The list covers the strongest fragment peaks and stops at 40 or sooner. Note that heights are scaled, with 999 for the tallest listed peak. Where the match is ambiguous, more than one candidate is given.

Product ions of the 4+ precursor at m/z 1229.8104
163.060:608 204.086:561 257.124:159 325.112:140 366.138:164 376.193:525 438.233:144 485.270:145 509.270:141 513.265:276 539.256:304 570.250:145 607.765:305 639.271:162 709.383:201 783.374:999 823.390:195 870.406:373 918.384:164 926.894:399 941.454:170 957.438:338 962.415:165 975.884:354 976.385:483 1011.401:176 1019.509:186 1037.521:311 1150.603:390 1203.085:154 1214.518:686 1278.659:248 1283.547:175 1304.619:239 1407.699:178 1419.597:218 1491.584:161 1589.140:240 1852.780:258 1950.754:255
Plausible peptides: no peptide assigned
Precursor neutral mass: 4915.212 Da

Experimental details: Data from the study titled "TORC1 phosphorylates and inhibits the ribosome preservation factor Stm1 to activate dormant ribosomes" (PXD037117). The study covers Saccharomyces cerevisiae and Homo sapiens. Conditions of this sample: extract: phosphopeptides (Fe(III)-IMAC enrichment). MS used: Orbitrap Fusion Lumos.